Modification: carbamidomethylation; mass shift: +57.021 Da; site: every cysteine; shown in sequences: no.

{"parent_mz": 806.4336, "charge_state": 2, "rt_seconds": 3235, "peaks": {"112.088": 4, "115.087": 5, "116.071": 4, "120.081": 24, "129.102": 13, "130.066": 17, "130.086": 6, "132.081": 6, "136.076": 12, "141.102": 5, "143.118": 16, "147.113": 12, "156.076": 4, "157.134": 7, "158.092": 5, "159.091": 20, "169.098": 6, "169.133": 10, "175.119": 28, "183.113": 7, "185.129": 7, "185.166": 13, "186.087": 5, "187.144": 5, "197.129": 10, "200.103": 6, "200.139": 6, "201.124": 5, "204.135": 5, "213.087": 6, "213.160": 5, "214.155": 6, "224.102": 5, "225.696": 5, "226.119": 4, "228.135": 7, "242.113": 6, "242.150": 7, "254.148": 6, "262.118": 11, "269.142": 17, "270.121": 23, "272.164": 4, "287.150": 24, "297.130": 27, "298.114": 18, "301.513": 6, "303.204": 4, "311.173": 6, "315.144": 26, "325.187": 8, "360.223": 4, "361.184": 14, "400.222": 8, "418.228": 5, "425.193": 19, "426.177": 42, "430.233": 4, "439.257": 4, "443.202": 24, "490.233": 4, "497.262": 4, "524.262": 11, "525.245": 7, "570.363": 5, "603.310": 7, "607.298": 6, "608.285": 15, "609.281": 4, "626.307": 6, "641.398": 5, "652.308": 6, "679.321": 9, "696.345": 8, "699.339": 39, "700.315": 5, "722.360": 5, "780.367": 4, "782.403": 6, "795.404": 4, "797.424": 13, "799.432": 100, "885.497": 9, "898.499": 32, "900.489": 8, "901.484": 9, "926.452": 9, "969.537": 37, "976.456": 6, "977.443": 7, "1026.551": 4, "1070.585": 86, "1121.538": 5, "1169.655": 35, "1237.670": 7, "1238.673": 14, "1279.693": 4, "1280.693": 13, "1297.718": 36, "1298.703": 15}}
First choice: QWQVTAVPVLEGER (very high, 99%)
Modifications: none; Chemical formula: C72H114N20O22; Calculated mass: 1610.8417 Da; Mass error: +6.8 ppm; Explained intensity: 55%; Observed mass: 1610.853 Da
What each peak is:
- 112.088: immonium R-17
- 158.092: y1-17
- 159.091: immonium W
- 169.133: internal VP-28
- 175.119: y1
- 183.113: internal VT-18
- 185.166: internal VL-28
- 197.129: internal VP
- 200.139: internal QV-28
- 201.124: internal VT
- 213.160: internal VL
- 228.135: internal QV
- 287.150: a2
- 315.144: b2
- 361.184: y3
- 400.222: y7(2+)
- 425.193: b3-18
- 426.177: b3-17
- 439.257: internal PVLE
- 443.202: b3
- 524.262: b4-18
- 525.245: b4-17
- 603.310: y5
- 696.345: b6-18
- 782.403: y7-17
- 797.424: p-18(2+)
- 799.432: y7
- 898.499: y8
- 969.537: y9
- 1070.585: y10
- 1169.655: y11
- 1279.693: y12-18
- 1280.693: y12-17
- 1297.718: y12

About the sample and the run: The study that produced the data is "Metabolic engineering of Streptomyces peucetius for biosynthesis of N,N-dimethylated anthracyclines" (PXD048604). The origin of the sample is Streptomyces peucetius subsp. caesius. The protease here was trypsin. Which instrument and fragmentation? Q Exactive HF and HCD.